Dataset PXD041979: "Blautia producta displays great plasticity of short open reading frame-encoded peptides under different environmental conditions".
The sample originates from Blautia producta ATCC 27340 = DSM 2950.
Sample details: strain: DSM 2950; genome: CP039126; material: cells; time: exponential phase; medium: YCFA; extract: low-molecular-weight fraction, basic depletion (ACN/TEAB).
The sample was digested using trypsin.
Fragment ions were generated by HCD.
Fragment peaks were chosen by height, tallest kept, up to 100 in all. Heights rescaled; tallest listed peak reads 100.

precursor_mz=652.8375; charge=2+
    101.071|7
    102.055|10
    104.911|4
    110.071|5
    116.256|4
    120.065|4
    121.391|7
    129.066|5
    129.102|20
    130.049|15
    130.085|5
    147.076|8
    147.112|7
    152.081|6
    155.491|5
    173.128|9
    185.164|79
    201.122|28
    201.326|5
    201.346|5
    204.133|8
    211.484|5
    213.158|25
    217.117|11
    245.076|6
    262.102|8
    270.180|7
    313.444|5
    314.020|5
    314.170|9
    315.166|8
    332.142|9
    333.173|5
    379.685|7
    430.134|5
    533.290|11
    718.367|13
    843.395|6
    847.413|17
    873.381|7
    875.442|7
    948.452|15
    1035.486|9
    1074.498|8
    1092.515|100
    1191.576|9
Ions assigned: 102.055 is immonium E | 129.102 is y1-H2O | 130.085 is y1-NH3 | 147.112 is y1 | 173.128 is int SL-CO | 185.164 is a2 | 201.122 is int SL | 204.133 is y2 | 213.158 is b2 | 270.180 is b3 | 315.166 is y3-H2O | 333.173 is y3 | 533.290 is y5 | 718.367 is y7 | 847.413 is y8 | 948.452 is y9 | 1035.486 is y10 | 1074.498 is y11-H2O | 1092.515 is y11 | 1191.576 is y12
Assignment: IVGSTEANSLEGK - confident
Chemical formula: C54H93N15O22
Calculated mass: 1303.6620 Da
Precursor mass error: -1.2 ppm
Explained intensity: 70%
Source protein: Transcription elongation factor GreA (greA_1, A0ABZ0U6V8)
Residues: 108-120
Species: Blautia producta
Neutral mass: 1303.660 Da
Residues whose order the peaks leave open: A7-N8, S9-L10